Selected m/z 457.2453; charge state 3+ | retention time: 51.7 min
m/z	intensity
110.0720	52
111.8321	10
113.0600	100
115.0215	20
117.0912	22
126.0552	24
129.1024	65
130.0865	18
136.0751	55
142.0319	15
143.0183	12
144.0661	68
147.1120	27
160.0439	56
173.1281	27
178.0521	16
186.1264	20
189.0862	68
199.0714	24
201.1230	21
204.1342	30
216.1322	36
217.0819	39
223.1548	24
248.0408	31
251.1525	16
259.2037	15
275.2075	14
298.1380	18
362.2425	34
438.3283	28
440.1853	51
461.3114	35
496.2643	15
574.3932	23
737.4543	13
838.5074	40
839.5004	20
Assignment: DTDTVTYLVSKK - firm
Modifications: none
Explained intensity: 38%
From protein: Small ribosomal subunit protein bS1 (rpsA, Q8CWR9)
Residues: 80-91
Taxon: Streptococcus pneumoniae
Marked peaks:
- 189.09: a2
- 129.10: y1-H2O
- 136.08: Y immonium
- 838.51: y7
- 217.08: b2
- 461.31: y4
- 362.24: y3
- 147.11: y1
- 199.07: b2-H2O
- 574.39: y5
- 130.09: y1-NH3
- 275.21: y2
- 737.45: y6

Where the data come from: The material is from Streptococcus pneumoniae TIGR4. Protease: trypsin. Acquired on Q Exactive HF.